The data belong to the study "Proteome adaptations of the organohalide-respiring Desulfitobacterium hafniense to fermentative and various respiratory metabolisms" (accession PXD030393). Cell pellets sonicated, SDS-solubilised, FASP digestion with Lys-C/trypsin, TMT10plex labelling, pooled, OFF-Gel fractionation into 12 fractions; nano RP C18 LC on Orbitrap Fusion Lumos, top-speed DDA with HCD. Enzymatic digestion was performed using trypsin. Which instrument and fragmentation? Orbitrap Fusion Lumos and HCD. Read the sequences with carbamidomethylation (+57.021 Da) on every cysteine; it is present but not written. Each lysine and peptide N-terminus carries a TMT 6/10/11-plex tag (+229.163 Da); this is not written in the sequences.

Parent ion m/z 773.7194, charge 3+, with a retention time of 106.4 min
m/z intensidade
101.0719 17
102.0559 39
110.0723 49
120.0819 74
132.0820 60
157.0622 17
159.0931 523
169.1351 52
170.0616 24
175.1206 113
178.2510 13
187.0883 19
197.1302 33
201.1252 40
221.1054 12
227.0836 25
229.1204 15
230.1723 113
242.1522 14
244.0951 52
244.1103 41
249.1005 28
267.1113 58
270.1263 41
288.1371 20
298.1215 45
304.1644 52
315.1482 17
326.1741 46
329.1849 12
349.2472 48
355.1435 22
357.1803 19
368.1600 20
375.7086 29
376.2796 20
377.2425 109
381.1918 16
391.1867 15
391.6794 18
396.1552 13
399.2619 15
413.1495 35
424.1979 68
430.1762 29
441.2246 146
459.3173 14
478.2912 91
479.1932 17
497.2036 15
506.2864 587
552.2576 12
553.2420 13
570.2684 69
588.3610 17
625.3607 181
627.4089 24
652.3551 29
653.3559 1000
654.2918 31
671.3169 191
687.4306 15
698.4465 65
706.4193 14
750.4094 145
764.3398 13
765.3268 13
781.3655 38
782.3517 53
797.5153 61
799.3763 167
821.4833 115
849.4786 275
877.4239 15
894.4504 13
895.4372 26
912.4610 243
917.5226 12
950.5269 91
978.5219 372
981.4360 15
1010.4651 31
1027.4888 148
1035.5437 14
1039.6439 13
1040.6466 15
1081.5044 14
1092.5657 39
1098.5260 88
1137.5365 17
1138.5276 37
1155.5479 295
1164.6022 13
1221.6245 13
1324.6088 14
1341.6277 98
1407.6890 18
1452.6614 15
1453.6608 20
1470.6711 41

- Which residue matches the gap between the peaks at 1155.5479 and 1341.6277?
  Peak-to-peak difference 186.0798; matches tryptophan (W), residue mass 186.0793.

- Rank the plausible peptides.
  FEFPVEWGADLQTEHER (prob. 0.99)

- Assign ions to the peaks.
  101.0719 [imm. Q] | 102.0559 [imm. E] | 110.0723 [imm. H] | 120.0819 [imm. F] | 159.0931 [imm. W] | 169.1351 [int PV-CO] | 175.1206 [y1] | 197.1302 [int PV] | 201.1252 [int VE-CO] | 229.1204 [int VE] | 230.1723 [tag ion] | 242.1522 [int LQ] | 244.0951 [int GAD] | 244.1103 [int WG] | 249.1005 [int EH-H2O] | 267.1113 [int EH] | 304.1644 [y2] | 315.1482 [int WGA] | 326.1741 [int PVE] | 349.2472 [a1] | 357.1803 [int DLQ] | 368.1600 [int TEH] | 377.2425 [b1] | 391.1867 [y6-H2O++] | 391.6794 [y6-NH3++] | 396.1552 [int EHE] | 424.1979 [y3-NH3] | 430.1762 [int WGAD] | 441.2246 [y3] | 478.2912 [a2] | 497.2036 [int TEHE] | 506.2864 [b2] | 552.2576 [y4-H2O] | 553.2420 [y4-NH3] | 570.2684 [y4] | 625.3607 [a3] | 653.3559 [b3] | 654.2918 [y5-NH3] | 671.3169 [y5] | 750.4094 [b4] | 781.3655 [y6-H2O] | 782.3517 [y6-NH3] | 799.3763 [y6] | 821.4833 [a5] | 849.4786 [b5] | 894.4504 [y7-H2O] | 895.4372 [y7-NH3] | 912.4610 [y7] | 950.5269 [a6] | 978.5219 [b6] | 1010.4651 [y8-NH3] | 1027.4888 [y8] | 1081.5044 [y9-NH3] | 1098.5260 [y9] | 1137.5365 [y10-H2O] | 1138.5276 [y10-NH3] | 1155.5479 [y10] | 1164.6022 [b7] | 1221.6245 [b8] | 1324.6088 [y11-NH3] | 1341.6277 [y11] | 1407.6890 [b10] | 1452.6614 [y12-H2O] | 1453.6608 [y12-H2O M+1] | 1470.6711 [y12]